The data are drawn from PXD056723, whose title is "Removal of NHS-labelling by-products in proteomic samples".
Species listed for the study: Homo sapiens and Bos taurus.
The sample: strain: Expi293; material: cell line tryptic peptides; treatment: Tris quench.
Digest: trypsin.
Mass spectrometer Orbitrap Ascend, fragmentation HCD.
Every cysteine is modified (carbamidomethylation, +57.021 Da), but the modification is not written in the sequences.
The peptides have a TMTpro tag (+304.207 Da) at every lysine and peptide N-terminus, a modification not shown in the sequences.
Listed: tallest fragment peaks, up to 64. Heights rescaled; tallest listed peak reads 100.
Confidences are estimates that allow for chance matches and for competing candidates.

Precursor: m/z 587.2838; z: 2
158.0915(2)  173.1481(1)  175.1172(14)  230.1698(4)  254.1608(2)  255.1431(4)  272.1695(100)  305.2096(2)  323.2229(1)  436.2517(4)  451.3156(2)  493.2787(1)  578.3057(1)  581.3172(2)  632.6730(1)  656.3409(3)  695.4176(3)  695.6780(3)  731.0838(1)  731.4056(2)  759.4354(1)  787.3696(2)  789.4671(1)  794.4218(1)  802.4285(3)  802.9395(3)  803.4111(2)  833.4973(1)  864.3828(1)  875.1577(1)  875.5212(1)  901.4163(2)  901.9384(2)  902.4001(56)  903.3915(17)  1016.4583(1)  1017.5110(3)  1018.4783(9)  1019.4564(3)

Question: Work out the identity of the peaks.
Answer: 175.1172: y1 +R | 272.1695: y2 +P | 436.2517: b1 +M | 493.2787: b2 +G | 656.3409: b3 +Y | 787.3696: b4 +M | 902.4001: b5 +D | 158.0915: y1-17 | 254.1608: y2-18 | 255.1431: y2-17 | 305.2096: whole tag

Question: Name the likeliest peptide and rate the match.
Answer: MGYMDPR
Reliability: 99%

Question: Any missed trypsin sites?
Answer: No.